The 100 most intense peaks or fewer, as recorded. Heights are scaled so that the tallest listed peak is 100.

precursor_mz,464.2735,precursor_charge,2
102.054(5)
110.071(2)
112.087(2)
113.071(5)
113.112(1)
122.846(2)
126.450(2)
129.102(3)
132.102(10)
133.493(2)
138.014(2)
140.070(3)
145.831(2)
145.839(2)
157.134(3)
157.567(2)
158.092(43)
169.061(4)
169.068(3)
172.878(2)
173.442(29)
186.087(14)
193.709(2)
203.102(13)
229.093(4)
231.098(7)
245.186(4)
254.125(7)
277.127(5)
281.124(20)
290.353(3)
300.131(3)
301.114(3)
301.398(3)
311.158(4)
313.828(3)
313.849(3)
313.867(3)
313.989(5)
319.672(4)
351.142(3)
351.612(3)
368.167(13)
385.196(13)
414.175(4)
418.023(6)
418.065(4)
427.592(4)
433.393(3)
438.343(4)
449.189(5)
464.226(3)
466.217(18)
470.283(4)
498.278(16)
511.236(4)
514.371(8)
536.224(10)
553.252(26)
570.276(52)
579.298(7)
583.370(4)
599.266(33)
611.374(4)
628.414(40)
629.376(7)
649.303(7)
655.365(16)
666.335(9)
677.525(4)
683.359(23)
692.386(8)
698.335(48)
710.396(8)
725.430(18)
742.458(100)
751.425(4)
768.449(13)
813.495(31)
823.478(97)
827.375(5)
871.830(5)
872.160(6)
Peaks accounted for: y1+ 132.102; y2+ 245.186; y4+ 514.371; y5+ 628.414; y6+ 742.458; y7+ 813.495; b2+ 186.087; b3+ 300.131; b4+ 414.175; b5+ 570.276; b6+ 683.359; y6-NH3+ 725.430; b2-NH3+ 169.061; b5-NH3+ 553.252; b5-NH3++ 277.127; b6-NH3+ 666.335; a2+ 158.092; a6+ 655.365; internal NN 229.093; internal NNR 385.196; internal NNRL 498.278; R-NH3 immonium 112.087
Ranked matches:
1) NANNRLLL (99%)
Mods: none
Molecular formula: C39H70N14O12
Bonds covered: 7 of 7
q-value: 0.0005
Source protein: SWI/SNF-related matrix-associated actin-dependent regulator of chromatin subfamily A containing DEAD/H box 1 (SMARCAD1, Q9H4L7)
Location: 648-655
Species: Homo sapiens
Precursor neutral mass: 926.532 Da

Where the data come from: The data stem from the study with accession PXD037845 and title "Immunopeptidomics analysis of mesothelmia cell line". The biological material was derived from Homo sapiens. The peptides were not produced by a protease digestion step. Run on Orbitrap Fusion.